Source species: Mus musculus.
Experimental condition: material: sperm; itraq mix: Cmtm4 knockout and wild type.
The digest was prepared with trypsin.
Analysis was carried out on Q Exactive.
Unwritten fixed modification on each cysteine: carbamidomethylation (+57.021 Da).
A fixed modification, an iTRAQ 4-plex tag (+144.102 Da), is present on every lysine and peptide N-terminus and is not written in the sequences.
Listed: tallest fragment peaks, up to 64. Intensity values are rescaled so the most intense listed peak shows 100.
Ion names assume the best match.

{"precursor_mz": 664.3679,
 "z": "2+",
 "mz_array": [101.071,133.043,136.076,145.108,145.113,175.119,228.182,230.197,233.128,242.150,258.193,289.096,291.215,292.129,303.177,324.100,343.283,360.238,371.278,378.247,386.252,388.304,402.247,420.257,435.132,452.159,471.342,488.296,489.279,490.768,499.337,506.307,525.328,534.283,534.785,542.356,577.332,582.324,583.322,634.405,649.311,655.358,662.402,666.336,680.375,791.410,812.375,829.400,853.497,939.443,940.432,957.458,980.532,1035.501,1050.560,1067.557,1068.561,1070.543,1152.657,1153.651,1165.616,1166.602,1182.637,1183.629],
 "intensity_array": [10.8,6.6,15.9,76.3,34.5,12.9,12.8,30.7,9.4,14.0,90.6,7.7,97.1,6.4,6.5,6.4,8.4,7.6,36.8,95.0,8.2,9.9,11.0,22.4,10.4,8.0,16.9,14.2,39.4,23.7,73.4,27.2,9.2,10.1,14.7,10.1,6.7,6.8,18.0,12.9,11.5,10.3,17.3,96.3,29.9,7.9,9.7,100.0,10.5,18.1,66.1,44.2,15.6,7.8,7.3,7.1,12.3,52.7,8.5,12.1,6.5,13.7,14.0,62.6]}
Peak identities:
101.071 → Imm-Q
133.043 → Imm-C(cam)
136.076 → Imm-Y
145.108 → whole tag
230.197 → a(1)
242.150 → int. IQ
258.193 → b(1)
289.096 → int. CQ
291.215 → y(1)
292.129 → int. QY
324.100 → int. YC
343.283 → a(2)
360.238 → y(2)-H2O
371.278 → b(2)
378.247 → y(2)
452.159 → int. QYC
471.342 → a(3)
488.296 → y(3)-H2O
489.279 → y(3)-NH3
499.337 → b(3)
506.307 → y(3)
634.405 → a(4)
649.311 → y(4)-NH3
655.358 → precursor-H2O(2+)
662.402 → b(4)
666.336 → y(4)
812.375 → y(5)-NH3
829.400 → y(5)
939.443 → y(6)-H2O
940.432 → y(6)-NH3
957.458 → y(6)
1070.543 → y(7)
Best candidate: LIQYCQSK
Probability: 0.99
Could also be: n/a
Modified residues: only the fixed ones
Elemental formula: C53[13C]6H98N14[15N]2O16S
Calculated monoisotopic mass: 1326.7209 Da
Explained intensity: 71%
Bond coverage: 7 of 7
Protein match: Aldo-keto reductase family 1 member B7 (Akr1b7, P21300)
Species: Mus musculus